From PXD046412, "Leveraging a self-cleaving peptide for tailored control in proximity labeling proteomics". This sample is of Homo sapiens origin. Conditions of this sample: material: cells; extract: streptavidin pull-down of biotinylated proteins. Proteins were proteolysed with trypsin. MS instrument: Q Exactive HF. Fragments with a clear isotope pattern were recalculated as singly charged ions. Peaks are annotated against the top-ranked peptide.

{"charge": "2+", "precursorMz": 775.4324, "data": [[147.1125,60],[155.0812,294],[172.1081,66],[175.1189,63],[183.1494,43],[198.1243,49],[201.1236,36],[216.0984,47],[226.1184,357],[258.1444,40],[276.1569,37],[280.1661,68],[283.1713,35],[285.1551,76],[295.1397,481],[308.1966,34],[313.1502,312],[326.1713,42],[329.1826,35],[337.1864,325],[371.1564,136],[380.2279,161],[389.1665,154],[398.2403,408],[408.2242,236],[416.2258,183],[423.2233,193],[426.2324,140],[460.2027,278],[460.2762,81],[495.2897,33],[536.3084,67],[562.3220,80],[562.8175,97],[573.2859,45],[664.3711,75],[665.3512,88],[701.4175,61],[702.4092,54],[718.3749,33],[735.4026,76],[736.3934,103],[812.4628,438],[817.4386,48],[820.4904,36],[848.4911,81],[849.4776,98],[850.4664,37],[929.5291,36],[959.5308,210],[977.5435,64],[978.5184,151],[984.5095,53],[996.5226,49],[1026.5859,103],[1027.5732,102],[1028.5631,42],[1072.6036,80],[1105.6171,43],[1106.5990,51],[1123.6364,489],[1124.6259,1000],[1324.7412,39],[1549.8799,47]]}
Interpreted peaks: 147.1125 y1 +K, 276.1569 y2 +E, 460.2762 y4 +AL, 701.4175 y6 +LQ, 929.5291 y8 +LD, 1026.5859 y9 +P, 1123.6364 y10 +P, 562.3220 y10(2+), 155.0812 b2 +PG, 226.1184 b3 +A, 313.1502 b4 +S, 426.2324 b5 +L, 258.1444 y2-18, 1105.6171 y10-18, 1106.5990 y10-17, 295.1397 b4-18, 408.2242 b5-18, 198.1243 a3, 285.1551 a4, 398.2403 a5, 216.0984 internal GAS, 308.1966 internal LPP, 326.1713 internal PLD, 329.1826 internal GASL, 423.2233 internal PPLD, 536.3084 internal PPLDL
Top hit: PGASLPPLDLQALEK as its M+1 isotope
Probability correct: 90%
Lower-ranked matches: none in contention
PTMs: none | Elemental formula: C70H117N17O22 | Share of listed intensity explained: 45% | Bonds covered: 10 of 14 | Measured neutral mass: 1548.850 Da (M+1 peak) | Order not fixed by the main ion series: P1-G2, L8-D9, L10-Q11, A12-L13